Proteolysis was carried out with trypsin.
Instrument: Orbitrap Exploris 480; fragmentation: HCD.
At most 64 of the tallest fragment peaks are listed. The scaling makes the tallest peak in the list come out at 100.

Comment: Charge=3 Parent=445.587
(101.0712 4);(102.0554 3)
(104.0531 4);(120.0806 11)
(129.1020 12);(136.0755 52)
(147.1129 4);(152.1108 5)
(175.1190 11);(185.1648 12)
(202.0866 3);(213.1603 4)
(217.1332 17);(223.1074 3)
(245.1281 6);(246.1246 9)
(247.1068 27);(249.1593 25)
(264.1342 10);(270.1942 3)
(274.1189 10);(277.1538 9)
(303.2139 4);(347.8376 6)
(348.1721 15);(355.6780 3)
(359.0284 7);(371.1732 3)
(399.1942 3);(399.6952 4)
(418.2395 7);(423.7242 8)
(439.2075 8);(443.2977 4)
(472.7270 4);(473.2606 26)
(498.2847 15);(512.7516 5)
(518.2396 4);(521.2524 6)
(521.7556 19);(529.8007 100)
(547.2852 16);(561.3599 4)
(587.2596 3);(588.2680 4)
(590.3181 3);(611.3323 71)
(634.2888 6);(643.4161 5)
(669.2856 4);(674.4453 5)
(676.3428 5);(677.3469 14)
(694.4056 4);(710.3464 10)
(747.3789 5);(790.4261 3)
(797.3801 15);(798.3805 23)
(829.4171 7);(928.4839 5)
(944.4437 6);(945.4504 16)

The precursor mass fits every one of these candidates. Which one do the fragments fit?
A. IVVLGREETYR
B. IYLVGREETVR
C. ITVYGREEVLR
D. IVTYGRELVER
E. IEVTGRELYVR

Answer B: IYLVGREETVR. Matched b and y ions: 3 for A, 6 for B, 2 for C, 3 for D and 3 for E.

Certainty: 0.99
Ion assignments: 529.8007 y9++ | 611.3323 y10++ | 136.0755 Y immonium | 473.2606 y8++ | 249.1593 a2+ | 185.1648 int. LV-CO | 175.1190 y1+ | 277.1538 b2+ | 423.7242 y7++ | 829.4171 y7-NH3+ | 928.4839 y8-NH3+ | 213.1603 int. LV | 102.0554 E immonium
Looks chimeric with: QYPFSYEDRK [z=3] - 147.1129 y1+ | 303.2139 y2+ | 418.2395 y3+ | 547.2852 y4+ | 710.3464 y5+ | 797.3801 y6+ | 944.4437 y7+